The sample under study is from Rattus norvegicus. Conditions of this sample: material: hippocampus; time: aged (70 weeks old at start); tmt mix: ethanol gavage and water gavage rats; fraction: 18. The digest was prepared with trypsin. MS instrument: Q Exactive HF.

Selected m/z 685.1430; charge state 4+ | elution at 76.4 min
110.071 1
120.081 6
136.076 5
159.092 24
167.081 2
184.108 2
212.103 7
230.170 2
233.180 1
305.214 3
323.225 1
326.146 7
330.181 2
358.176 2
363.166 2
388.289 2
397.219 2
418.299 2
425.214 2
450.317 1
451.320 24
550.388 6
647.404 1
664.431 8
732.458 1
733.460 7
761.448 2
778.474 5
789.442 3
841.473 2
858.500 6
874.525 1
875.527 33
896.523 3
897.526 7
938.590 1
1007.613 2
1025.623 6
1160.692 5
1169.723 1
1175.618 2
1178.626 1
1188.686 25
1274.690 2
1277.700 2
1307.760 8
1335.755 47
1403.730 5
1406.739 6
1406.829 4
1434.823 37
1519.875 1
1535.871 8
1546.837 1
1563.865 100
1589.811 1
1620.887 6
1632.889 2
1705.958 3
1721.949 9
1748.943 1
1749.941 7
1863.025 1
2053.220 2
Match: (tmtpro)-K(tmtpro)NSSYFVEWIPNNVK(tmtpro) (confidence 99%)
Formula: C109[13C]21H200N24[15N]6O33 | Calculated mass: 2736.5421 Da | Precursor mass error: +0.3 ppm | Share of listed intensity explained: 84% | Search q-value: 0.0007 | Residues whose order the peaks leave open: K1-S3
Marked peaks: {"imm(F)": 120.081, "imm(Y)": 136.076, "imm(W)": 159.092, "int PN-28": 184.108, "int PN": 212.103, "cleaved tag": 305.214, "int PNN": 326.146, "int PNNV": 425.214, "y(1)": 451.320, "y(2)": 550.388, "y(3)-17": 647.404, "y(3)": 664.431, "y(4)-17": 761.448, "y(4)": 778.474, "y(5)-17": 858.500, "y(5)": 875.527, "b(3)": 938.590, "b(4)-18": 1007.613, "b(4)": 1025.623, "a(5)": 1160.692, "b(5)": 1188.686, "a(6)": 1307.760, "b(6)": 1335.755, "a(7)": 1406.829, "b(7)": 1434.823, "a(8)": 1535.871, "b(8)-17": 1546.837, "b(8)": 1563.865, "a(9)": 1721.949, "b(9)": 1749.941, "b(10)": 1863.025}